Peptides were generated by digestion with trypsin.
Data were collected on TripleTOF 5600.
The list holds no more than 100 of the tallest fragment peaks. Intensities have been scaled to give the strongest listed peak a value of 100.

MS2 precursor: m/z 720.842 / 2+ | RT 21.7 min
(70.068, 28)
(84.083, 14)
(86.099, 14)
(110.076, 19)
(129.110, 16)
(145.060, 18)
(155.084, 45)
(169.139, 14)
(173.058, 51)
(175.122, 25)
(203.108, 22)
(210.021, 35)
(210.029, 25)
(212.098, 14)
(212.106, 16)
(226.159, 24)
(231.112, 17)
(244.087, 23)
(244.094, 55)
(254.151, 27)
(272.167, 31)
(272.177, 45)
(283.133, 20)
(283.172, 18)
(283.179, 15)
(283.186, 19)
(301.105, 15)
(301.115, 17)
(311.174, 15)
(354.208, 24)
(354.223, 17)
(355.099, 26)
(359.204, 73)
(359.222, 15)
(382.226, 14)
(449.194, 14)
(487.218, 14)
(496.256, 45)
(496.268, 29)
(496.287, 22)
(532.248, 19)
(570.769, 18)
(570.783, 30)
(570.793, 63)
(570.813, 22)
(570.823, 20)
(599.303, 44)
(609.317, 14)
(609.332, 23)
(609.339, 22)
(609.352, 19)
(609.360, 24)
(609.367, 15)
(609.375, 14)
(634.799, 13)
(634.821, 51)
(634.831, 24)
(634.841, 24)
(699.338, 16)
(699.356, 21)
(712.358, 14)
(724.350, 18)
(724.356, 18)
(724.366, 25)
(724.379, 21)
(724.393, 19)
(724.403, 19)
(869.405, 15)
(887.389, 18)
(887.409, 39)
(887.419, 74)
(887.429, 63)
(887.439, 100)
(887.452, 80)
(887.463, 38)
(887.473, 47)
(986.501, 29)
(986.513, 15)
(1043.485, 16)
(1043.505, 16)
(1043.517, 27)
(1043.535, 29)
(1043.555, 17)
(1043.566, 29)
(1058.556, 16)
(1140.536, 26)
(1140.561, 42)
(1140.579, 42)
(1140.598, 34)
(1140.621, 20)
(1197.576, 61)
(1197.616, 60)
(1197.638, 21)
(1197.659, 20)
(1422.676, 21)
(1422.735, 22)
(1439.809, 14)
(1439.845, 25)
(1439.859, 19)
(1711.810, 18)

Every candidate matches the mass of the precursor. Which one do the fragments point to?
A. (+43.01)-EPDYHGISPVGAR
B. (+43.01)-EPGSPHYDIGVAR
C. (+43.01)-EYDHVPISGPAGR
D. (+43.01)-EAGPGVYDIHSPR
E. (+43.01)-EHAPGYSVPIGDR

Which one? D, (+43.01)-EAGPGVYDIHSPR.

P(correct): 0.90
Fragment ions: y7 887.439; y3 359.204; y10^2 570.793; y11 1197.616; b2 244.094; y12^2 634.821; b1 173.058; y11^2 599.303; y10 1140.579; y2 272.167; y4 496.268; y9 1043.535; y8 986.501; imm(P) 70.068; PGV internal 254.151; y1 175.122; y6 724.379; y5 609.352; a1 145.060; b3 301.115; GPGV internal 311.174; imm(L/I) 86.099